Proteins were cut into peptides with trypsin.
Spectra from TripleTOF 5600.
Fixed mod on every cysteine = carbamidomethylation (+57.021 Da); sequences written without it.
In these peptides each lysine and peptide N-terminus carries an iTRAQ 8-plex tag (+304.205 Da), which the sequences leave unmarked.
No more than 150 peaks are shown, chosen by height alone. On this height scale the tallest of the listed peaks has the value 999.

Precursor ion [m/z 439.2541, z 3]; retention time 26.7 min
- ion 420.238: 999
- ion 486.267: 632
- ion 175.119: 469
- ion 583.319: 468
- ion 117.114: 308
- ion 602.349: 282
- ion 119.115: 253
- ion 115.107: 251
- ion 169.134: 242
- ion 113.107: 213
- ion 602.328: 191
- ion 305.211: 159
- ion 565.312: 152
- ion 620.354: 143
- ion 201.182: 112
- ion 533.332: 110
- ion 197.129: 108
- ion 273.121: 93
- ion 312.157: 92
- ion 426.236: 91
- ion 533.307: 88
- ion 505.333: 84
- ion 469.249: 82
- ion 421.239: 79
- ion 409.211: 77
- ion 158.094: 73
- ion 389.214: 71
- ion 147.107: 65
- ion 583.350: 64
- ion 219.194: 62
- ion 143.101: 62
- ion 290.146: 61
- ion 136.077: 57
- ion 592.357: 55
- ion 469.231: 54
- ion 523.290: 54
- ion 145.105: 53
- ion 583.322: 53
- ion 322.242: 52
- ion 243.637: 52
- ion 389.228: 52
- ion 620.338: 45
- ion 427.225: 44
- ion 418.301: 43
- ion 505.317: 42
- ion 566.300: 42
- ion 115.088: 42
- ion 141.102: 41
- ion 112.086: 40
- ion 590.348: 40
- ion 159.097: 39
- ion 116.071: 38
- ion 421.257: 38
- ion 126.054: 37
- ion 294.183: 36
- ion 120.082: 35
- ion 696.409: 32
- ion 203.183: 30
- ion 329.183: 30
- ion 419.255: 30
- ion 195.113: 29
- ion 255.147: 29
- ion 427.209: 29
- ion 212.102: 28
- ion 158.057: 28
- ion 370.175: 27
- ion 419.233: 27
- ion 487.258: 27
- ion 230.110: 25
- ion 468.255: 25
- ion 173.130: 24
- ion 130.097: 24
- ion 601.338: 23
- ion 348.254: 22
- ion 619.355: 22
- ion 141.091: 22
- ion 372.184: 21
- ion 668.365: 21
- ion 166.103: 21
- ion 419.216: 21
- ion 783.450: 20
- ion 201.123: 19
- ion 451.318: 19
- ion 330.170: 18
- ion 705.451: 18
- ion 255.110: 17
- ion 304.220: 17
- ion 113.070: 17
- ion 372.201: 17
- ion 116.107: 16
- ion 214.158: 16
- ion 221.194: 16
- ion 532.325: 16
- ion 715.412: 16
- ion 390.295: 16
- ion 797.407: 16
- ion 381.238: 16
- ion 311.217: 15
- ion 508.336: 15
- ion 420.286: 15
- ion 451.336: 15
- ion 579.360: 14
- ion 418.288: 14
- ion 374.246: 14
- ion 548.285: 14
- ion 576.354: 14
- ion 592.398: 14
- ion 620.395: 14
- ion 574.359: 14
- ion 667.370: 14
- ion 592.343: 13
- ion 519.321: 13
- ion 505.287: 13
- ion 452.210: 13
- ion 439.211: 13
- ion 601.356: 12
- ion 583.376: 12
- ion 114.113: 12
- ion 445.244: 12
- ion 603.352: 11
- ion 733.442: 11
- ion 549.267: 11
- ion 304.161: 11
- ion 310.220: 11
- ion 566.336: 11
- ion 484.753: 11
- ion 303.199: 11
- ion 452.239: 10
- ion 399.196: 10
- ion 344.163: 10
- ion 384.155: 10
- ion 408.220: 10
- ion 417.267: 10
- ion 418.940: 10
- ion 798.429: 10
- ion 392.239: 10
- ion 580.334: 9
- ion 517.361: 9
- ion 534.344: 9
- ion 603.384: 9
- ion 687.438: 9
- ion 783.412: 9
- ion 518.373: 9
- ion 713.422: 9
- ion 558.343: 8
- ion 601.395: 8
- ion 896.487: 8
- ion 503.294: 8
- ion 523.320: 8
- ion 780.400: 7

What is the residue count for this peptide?
The peptide is 9 residues long.

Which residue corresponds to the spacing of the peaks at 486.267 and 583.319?
The difference is 97.052, which corresponds to proline (P), residue mass 97.053.

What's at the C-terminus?
R (arginine).

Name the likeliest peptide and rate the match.
DLSLPPVDR
Conf.: confident

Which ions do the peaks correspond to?
R-NH3 immonium at 112.086; tag reporter at 113.107; tag reporter at 114.113; tag reporter at 115.107; tag reporter at 116.107; tag reporter at 117.114; tag reporter at 119.115; y1-NH3 at 158.094; internal PV-CO at 169.134; internal LS-CO at 173.130; y1 at 175.119; y3++ at 195.113; internal PV at 197.129; internal LS at 201.123; y4++ at 243.637; y2-NH3 at 273.121; y2 at 290.146; internal PPV at 294.183; whole tag at 305.211; internal PVD at 312.157; y3-NH3 at 372.184; y3 at 389.214; a1 at 392.239; internal PPVD at 409.211; b1 at 420.238; b1 M+1 at 421.239; y4-H2O at 468.255; y4-NH3 at 469.249; y4 at 486.267; a2 at 505.333; b2 at 533.332; y5-H2O at 565.312; y5-NH3 at 566.300; y5 at 583.319; a3 at 592.357; b3-H2O at 602.349; b3-H2O M+1 at 603.352; b3 at 620.354; y6 at 696.409; b4 at 733.442; y7 at 783.450

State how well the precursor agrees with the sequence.
The calculated m/z comes out at 439.2556, for an error of -3.5 ppm.

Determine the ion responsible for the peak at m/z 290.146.
m/z 290.146 is identified as y2, representing the last 2 residues (DR), charge 1+.

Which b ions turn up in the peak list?
b1, b2, b3 and b4.